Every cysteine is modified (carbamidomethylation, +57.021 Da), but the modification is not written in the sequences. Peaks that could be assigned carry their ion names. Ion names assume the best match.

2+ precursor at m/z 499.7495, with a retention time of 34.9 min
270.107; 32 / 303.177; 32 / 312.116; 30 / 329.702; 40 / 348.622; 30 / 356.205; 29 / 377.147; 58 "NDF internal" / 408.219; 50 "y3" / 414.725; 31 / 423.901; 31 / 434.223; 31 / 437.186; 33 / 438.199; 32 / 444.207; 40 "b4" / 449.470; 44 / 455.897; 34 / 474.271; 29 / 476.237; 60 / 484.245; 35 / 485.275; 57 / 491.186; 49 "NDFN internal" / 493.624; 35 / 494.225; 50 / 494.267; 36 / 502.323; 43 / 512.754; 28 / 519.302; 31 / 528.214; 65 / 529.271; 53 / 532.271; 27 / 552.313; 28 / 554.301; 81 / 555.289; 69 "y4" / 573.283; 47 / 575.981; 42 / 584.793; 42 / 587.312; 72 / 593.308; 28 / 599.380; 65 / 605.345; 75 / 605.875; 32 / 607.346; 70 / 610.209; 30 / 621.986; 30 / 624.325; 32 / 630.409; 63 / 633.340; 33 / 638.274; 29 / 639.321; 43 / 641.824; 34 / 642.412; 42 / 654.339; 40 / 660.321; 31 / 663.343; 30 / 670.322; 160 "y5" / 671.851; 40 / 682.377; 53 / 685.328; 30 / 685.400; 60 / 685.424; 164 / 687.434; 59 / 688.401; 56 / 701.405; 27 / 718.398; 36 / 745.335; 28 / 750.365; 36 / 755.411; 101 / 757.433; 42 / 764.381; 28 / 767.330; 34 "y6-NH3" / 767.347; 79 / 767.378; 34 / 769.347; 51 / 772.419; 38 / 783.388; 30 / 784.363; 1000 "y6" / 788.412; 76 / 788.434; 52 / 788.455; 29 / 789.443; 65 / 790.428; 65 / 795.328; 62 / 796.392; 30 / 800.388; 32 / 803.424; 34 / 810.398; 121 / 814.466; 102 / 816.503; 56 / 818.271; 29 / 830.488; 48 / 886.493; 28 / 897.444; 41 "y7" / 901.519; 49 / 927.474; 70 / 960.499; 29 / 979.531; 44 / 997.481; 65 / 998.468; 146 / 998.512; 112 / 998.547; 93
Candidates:
1) TINDFNFK (0.99)
Mass error: -2.5 ppm
Source protein: Phosphoglycerate kinase (pgk, A0A3M7LE31)
Protein positions: 3-10
Observed mass: 997.484 Da
Order not shown by the fragments: N6-K8

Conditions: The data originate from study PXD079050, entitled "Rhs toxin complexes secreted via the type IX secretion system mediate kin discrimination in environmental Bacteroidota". Organism of origin: Chryseobacterium nematophagum. The protease used was trypsin. Mass spectrometer used: timsTOF HT.